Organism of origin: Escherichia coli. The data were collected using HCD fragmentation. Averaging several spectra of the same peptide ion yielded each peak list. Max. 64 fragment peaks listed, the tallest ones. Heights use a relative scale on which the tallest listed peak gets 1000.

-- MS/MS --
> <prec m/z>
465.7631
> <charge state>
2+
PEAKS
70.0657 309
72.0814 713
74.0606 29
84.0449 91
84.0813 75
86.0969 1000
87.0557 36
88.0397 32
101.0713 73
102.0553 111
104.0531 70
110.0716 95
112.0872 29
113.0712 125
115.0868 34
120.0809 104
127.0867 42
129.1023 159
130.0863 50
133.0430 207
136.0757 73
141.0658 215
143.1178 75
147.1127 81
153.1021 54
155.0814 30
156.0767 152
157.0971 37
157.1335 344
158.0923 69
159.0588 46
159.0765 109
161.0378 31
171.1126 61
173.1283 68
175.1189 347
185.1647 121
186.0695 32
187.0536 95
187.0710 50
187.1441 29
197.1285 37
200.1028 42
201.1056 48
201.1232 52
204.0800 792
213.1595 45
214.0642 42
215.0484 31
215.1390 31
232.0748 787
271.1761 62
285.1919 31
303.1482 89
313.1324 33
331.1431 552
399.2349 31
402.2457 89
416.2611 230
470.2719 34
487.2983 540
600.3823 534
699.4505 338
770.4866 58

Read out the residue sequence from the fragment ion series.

Precursor (2+) at m/z 465.7631: neutral mass 929.512 Da.

For the y series, read from the C-terminus and start from water plus a proton (19.018):
y1 175.1189: +156.1011 = R
y? 416.2611: +241.1422 = a gap consistent with L/I + Q
y? 487.2983: +71.0372 = A
y? 600.3823: +113.0840 = L/I
y? 699.4505: +99.0682 = V
y? 770.4866: +71.0361 = A
Delta mass, final y ion to intact peptide (MH+): 160.03 = a gap consistent with C + G

The b ladder begins at 1.007 (a proton) and is read from the N-terminus:
b2 232.0748: +231.0675 = a gap consistent with C + Q
b3 331.1431: +99.0683 = V

Result: [160.03]AVLA[241.1422]R, incomplete where a mass is shown. Any L could be I.

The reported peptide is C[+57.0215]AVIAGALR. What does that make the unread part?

160.03 = C[+57.0215] (calculated 160.031)
241.1422 = GAL (calculated 241.143)
Its calculated mass is 929.512 Da, and the precursor gives 929.512.

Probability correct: 99%
Assignments: imm. L/I 86.0969, a2 204.0800, b2 232.0748, imm. V 72.0814, b3 331.1431, y5 487.2983, y6 600.3823, y1 175.1189, y7 699.4505, y4 416.2611, a1 133.0430, internal VI-CO 185.1647, a3 303.1482, internal AV-CO 143.1178, y1-NH3 158.0923, y2-NH3 271.1761, internal AV 171.1126, y8 770.4866, internal VI 213.1595, internal AGA 200.1028, b2-H2O 214.0642, y5-NH3 470.2719, b3-H2O 313.1324, y4-NH3 399.2349, imm. R-NH3 112.0872